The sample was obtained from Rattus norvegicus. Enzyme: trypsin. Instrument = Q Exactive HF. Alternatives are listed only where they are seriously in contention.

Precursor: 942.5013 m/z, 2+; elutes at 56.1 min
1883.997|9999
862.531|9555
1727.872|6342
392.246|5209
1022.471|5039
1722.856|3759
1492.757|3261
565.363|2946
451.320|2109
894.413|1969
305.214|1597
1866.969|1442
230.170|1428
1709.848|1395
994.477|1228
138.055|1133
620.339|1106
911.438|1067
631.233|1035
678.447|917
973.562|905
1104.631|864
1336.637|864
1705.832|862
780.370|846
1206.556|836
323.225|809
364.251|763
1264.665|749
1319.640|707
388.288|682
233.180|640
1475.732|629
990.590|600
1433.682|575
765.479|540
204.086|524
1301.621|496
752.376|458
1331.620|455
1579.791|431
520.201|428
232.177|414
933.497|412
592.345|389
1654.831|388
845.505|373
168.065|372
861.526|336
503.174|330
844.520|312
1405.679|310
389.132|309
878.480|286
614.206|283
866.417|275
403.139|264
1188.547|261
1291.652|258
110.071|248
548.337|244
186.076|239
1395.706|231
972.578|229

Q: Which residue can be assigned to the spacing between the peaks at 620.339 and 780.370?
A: The observed gap, 160.031, agrees with the residue mass of cysteine (C) with carbamidomethylation, 160.031.

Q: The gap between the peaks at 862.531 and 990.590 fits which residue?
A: The spacing of 128.059 matches glutamine (Q), whose residue mass is 128.059.

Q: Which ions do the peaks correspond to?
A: 1883.997 -> parent, 862.531 -> y5, 392.246 -> b1, 1022.471 -> b6, 1492.757 -> y10, 565.363 -> y2, 451.320 -> y1, 894.413 -> b5, 305.214 -> whole tag, 994.477 -> a6, 620.339 -> b3, 631.233 -> internal PMC(cam)NQ, 678.447 -> y3, 973.562 -> y6-NH3, 1104.631 -> y7, 780.370 -> b4, 1206.556 -> b8, 364.251 -> a1, 1264.665 -> y8, 1319.640 -> b9, 1475.732 -> y10-NH3, 990.590 -> y6, 1433.682 -> b10, 765.479 -> y4, 1301.621 -> b9-H2O, 752.376 -> a4, 933.497 -> parent-H2O²⁺, 592.345 -> a3, 845.505 -> y5-NH3, 503.174 -> internal PMC(cam)N, 844.520 -> y5-H2O, 1405.679 -> a10, 389.132 -> internal PMC(cam), 866.417 -> a5, 403.139 -> internal C(cam)NQ, 1188.547 -> b8-H2O, 1291.652 -> a9, 548.337 -> y2-NH3, 1395.706 -> y9, 972.578 -> y6-H2O

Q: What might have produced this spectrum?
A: {"(tmtpro)-SPMC(cam)NQPSINK(tmtpro)": 0.99}

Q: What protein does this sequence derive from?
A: 3',5'-cyclic-AMP phosphodiesterase 4D (Pde4d, P14270), residues 250 to 260; the same sequence is also encoded elsewhere (other genes: 1).

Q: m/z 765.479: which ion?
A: The peak at m/z 765.479 is y4: the last 4 residues (SINK), charge 1+.